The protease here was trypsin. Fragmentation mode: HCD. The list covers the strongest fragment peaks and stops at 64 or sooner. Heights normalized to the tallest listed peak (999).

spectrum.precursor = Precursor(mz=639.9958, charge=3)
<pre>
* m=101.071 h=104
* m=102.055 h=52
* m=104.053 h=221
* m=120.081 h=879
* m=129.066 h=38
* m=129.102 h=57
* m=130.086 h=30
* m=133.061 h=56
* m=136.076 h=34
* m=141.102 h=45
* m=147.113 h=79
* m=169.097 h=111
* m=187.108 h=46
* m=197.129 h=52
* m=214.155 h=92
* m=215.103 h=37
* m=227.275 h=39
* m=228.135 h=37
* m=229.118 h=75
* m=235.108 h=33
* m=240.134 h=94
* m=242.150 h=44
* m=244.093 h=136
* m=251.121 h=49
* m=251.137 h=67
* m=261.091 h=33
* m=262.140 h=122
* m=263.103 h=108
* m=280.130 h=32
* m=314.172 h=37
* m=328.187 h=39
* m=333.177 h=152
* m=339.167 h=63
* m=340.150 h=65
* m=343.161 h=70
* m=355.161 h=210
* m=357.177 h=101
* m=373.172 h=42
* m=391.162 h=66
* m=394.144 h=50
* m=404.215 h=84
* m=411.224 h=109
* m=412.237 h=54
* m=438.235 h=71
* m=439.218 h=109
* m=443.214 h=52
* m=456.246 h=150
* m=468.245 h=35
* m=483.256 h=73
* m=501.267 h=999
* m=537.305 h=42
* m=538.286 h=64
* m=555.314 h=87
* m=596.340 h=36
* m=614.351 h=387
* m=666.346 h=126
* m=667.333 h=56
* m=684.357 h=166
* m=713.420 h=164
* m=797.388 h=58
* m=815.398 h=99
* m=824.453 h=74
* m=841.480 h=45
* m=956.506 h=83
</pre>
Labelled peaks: 101.071 (a1+) | 102.055 (imm E) | 104.053 (imm M) | 120.081 (imm F) | 129.102 (y1-H2O+) | 130.086 (y1-NH3+) | 141.102 (PA-CO internal) | 147.113 (y1+) | 169.097 (PA internal) | 187.108 (DV-CO internal) | 214.155 (a2+) | 215.103 (DV internal) | 228.135 (QV internal) | 229.118 (ID internal) | 235.108 (FD-CO internal) | 240.134 (PAA internal) | 242.150 (b2+) | 244.093 (DQ internal) | 251.137 (y5++) | 261.091 (EM internal) | 262.140 (y2+) | 263.103 (FD internal) | 314.172 (DVV internal) | 328.187 (IDV internal) | 333.177 (y3+) | 339.167 (b3-H2O+) | 340.150 (b3-NH3+) | 343.161 (DQV internal) | 355.161 (PAAD internal) | 357.177 (b3+) | 391.162 (FDQ internal) | 394.144 (MFD internal) | 404.215 (y4+) | 412.237 (y8-H2O++) | 438.235 (b4-H2O+) | 439.218 (b4-NH3+) | 443.214 (DVVE internal) | 456.246 (b4+) | 483.256 (y5-H2O+) | 501.267 (y5+) | 537.305 (b5-H2O+) | 538.286 (b5-NH3+) | 555.314 (b5+) | 596.340 (y6-H2O+) | 614.351 (y6+) | 666.346 (b6-H2O+) | 667.333 (b6-NH3+) | 684.357 (b6+) | 713.420 (y7+) | 797.388 (b7-H2O+) | 815.398 (b7+) | 824.453 (y8-NH3+) | 841.480 (y8+) | 956.506 (y9+)
Leading candidate: QIDVVEMFDQVIPAADK
Certainty: high
Modifications: none
Chemical formula: C85H136N20O28S
Calculated mass: 1916.9554 Da
Cleavages seen: 15 of 16
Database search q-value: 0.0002